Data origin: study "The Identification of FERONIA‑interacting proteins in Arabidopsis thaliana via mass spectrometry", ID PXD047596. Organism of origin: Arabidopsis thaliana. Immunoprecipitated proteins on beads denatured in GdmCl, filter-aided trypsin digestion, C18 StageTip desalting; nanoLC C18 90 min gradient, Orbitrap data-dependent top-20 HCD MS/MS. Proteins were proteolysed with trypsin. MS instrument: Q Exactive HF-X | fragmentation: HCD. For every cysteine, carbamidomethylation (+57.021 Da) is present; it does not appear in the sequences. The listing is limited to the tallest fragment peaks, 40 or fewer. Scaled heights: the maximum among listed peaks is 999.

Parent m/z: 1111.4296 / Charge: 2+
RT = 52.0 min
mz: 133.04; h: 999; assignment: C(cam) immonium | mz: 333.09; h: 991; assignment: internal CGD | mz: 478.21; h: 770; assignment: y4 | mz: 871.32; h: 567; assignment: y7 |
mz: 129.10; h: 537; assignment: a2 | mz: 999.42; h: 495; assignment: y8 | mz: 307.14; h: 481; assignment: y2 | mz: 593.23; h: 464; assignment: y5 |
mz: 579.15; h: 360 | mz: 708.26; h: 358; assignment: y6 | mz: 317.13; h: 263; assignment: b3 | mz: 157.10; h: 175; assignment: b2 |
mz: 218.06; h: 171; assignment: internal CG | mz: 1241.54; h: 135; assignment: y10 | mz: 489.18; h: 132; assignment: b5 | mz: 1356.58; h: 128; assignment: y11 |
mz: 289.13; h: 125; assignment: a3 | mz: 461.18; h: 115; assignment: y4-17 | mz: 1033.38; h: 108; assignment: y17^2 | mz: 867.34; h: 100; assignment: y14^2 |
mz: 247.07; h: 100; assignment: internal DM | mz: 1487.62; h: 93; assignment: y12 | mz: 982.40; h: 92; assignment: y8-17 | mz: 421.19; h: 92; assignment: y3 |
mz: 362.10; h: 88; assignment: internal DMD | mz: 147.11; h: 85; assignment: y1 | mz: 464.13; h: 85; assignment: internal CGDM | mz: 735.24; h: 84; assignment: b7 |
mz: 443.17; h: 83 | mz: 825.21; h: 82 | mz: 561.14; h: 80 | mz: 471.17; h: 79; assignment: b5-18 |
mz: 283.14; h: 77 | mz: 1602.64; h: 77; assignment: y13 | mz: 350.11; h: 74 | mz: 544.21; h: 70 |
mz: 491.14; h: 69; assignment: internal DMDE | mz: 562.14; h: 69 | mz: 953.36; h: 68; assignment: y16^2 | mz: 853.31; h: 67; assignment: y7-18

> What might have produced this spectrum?
1. GVCGDMDMDEIKYDDGNCK [confident]